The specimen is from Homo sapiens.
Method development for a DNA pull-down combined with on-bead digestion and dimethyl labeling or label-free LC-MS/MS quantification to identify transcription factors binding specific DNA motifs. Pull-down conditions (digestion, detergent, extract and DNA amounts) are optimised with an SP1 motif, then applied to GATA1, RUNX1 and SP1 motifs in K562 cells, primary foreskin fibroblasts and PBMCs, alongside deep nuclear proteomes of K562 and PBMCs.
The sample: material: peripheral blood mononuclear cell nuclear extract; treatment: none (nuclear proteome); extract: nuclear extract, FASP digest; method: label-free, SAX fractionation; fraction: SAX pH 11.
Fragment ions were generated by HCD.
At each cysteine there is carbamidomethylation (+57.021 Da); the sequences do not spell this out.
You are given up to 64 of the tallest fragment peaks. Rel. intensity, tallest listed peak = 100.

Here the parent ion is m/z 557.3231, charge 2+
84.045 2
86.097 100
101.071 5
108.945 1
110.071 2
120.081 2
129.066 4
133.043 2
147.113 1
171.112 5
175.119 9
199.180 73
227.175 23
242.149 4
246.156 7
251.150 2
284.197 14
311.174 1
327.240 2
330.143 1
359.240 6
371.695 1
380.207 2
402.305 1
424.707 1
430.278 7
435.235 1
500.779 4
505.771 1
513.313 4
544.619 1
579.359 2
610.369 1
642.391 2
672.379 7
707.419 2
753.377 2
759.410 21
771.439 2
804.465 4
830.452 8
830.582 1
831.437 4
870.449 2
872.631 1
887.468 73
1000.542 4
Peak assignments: y1 175.119 | y2 246.156 | y3 359.240 | y4 430.278 | y6 672.379 | y7 759.410 | y7 2+ 380.207 | y8 830.452 | y9 887.468 | y10 1000.542 | y10 2+ 500.779 | b2 227.175 | b3 284.197 | y7-NH3 2+ 371.695 | y9-NH3 870.449 | y9-H2O 2+ 435.235 | a2 199.180 | GA internal 129.066 | LG internal 171.112 | LGA internal 242.149 | SNQ internal 330.143 | immonium Q-NH3 84.045 | immonium L/I 86.097 | immonium Q 101.071
Proposed sequence: LLGASNQALAR
How sure: confident
Other candidates: none
PTMs: none; Calculated mass: 1112.6302 Da; Protein: Eosinophil peroxidase (EPX, P11678); Organism: Homo sapiens; Measured neutral mass: 1112.632 Da